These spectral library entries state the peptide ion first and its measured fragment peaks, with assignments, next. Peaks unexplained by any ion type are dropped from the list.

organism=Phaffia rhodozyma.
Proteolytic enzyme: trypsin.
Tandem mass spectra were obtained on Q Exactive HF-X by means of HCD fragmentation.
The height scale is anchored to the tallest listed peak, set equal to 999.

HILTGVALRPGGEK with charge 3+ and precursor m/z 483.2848
110.071 : 962 imm(H)
129.102 : 770 y1-H2O
130.086 : 512 y1-NH3
147.113 : 654 y1
223.155 : 999 a2
251.150 : 711 b2
258.144 : 138 y2-H2O
346.224 : 214 b3-H2O
487.251 : 214 y5
492.285 : 107 y10++
522.301 : 93 b5
542.810 : 332 y11++
599.352 : 408 y12++
643.354 : 93 y6
756.432 : 111 y7
827.472 : 307 y8
983.565 : 280 y10
1084.606 : 165 y11
Match confidence: confident

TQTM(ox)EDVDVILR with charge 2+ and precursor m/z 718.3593
175.119 : 365 y1
202.118 : 76 a2
212.102 : 125 b2-H2O
230.113 : 999 b2
288.203 : 215 y2
313.150 : 116 b3-H2O
331.160 : 149 b3
401.287 : 222 y3
500.356 : 284 y4
594.796 : 85 y10-H2O++
603.804 : 125 y10++
615.379 : 335 y5
709.348 : 79 parent-H2O++
709.851 : 88 parent-NH3++
714.453 : 380 y6
829.476 : 409 y7
958.519 : 661 y8
1041.557 : 237 y9-CH4SO
1105.551 : 242 y9
1142.601 : 549 y10-CH4SO
1206.604 : 555 y10
Match confidence: confident

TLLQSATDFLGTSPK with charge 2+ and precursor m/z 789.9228
120.081 : 20 imm(F)
129.102 : 25 y1-H2O
147.113 : 36 y1
185.092 : 12 internal-SP
187.144 : 802 a2
197.128 : 16 b2-H2O
198.087 : 26 internal-QS-H2O
199.180 : 27 internal-LL-CO
214.155 : 17 internal-LQ-CO
215.139 : 999 b2
216.098 : 47 internal-QS
226.155 : 28 y2-H2O
227.175 : 22 internal-LL
242.150 : 307 internal-LQ
244.165 : 156 y2
310.212 : 36 b3-H2O
311.171 : 27 internal-LQS-H2O
328.223 : 170 b3
329.181 : 59 internal-LQS
331.197 : 158 y3
355.233 : 23 internal-LLQ
364.150 : 14 internal-TDF
432.245 : 47 y4
438.271 : 13 b4-H2O
456.281 : 36 b4
471.257 : 20 y5-H2O
489.266 : 241 y5
525.302 : 16 b5-H2O
543.313 : 19 b5
553.279 : 16 y11-H2O++
596.340 : 13 b6-H2O
602.350 : 107 y6
617.308 : 130 y12-H2O++
626.314 : 12 y12++
673.850 : 20 y13-H2O++
749.418 : 161 y7
864.446 : 131 y8
947.482 : 17 y9-H2O
965.493 : 281 y9
1018.517 : 20 y10-H2O
1036.530 : 251 y10
1105.551 : 79 y11-H2O
1123.562 : 702 y11
1233.609 : 56 y12-H2O
1234.597 : 195 y12-NH3
1251.620 : 194 y12
1346.696 : 15 y13-H2O
1364.704 : 117 y13
Match confidence: confident

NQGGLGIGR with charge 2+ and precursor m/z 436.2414
112.087 : 50 imm(R-NH3)
158.092 : 46 y1-NH3
175.119 : 277 y1
215.113 : 70 a2
226.082 : 271 b2-NH3
228.134 : 104 internal-GGL
232.140 : 175 y2
243.109 : 204 b2
285.156 : 42 internal-GGLG
300.130 : 34 b3
345.223 : 77 y3
402.245 : 538 y4
515.328 : 96 y5
572.351 : 225 y6
612.346 : 54 y7-NH3
629.373 : 999 y7
740.403 : 94 y8-NH3
Match confidence: confident